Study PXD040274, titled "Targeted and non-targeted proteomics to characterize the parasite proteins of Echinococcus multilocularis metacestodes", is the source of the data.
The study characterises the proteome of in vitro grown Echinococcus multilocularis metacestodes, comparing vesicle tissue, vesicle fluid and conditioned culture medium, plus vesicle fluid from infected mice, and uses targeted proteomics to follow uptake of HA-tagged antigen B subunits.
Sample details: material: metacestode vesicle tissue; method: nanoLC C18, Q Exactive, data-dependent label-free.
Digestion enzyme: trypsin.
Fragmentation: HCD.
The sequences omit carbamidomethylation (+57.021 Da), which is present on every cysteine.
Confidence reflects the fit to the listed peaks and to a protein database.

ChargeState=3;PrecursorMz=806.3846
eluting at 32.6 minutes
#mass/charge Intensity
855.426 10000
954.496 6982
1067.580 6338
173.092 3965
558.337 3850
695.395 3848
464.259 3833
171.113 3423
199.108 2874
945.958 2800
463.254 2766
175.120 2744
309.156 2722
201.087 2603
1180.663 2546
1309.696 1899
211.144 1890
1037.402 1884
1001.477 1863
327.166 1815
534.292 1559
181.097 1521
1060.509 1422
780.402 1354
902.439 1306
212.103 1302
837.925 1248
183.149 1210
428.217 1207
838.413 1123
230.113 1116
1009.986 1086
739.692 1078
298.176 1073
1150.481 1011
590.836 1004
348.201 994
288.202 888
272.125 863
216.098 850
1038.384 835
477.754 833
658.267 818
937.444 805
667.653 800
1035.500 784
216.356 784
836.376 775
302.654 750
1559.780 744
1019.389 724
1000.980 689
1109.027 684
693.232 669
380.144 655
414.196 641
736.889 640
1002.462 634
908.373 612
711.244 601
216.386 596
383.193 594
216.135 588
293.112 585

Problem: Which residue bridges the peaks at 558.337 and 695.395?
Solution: Taking the difference yields 137.058, in agreement with histidine (H), residue mass 137.059.

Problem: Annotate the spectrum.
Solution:
175.120  y1+ +R
288.202  y2+ +I
558.337  y5+ +GNV
695.395  y6+ +H
348.201  y6++
855.426  y7+ +C
428.217  y7++
954.496  y8+ +V
477.754  y8++
1067.580  y9+ +L
534.292  y9++
1180.663  y10+ +I
590.836  y10++
1309.696  y11+ +E
736.889  y12++ +Y
780.402  y13++ +S
837.925  y14++ +D
902.439  y15++ +E
945.958  y16++ +S
1009.986  y17++ +Q
1060.509  y18++ +T
1109.027  y19++ +P
739.692  y19+++
201.087  b2+ +AE
937.444  y16-NH3++
1000.980  y17-H2O++
1001.477  y17-NH3++
173.092  a2+
171.113  int(PT-CO)
181.097  int(PT-H2O)
199.108  int(PT)
212.103  int(TQ-H2O)
216.098  int(QS)
230.113  int(TQ)
293.112  int(YE)
309.156  int(PTQ-H2O)
327.166  int(PTQ)
380.144  int(SYE)
414.196  int(PTQS)
658.267  int(PTQSED)

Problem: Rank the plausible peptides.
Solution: AEPTQSEDSYEILVCHGNVIR - 0.99